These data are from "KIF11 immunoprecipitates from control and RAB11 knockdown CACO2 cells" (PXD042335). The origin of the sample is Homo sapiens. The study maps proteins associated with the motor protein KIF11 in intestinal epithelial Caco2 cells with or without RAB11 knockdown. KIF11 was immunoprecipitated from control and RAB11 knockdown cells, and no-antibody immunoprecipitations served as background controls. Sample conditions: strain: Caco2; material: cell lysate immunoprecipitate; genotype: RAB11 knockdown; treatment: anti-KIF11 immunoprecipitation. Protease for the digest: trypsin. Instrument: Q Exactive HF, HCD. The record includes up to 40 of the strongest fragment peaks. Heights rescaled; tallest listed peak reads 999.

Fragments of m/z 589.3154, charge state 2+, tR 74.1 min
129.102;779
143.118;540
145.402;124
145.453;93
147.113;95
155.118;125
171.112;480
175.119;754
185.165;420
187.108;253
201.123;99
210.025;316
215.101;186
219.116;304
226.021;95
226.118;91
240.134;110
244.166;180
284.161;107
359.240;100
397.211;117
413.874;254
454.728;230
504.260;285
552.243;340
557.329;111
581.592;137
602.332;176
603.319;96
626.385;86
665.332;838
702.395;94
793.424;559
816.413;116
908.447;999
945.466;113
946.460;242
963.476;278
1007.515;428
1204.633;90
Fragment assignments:
y1+	175.12
y4+	552.24
y5+	665.33
y6+	793.42
y6++	397.21
y7+	908.45
y7++	454.73
y8+	1007.52
y8++	504.26
b2+	171.11
b6+	626.39
a2+	143.12
internal-VD-CO	187.11
internal-VD	215.10
Possible sequences: {"GLVDKIM[+31.9898]VDR": 0.85}
Molecular formula: C49H88N14O17S; Monoisotopic mass: 1176.6173 Da; Error: -0.9 ppm; Explained intensity: 56%; Bonds covered: 6 of 9; Species: Homo sapiens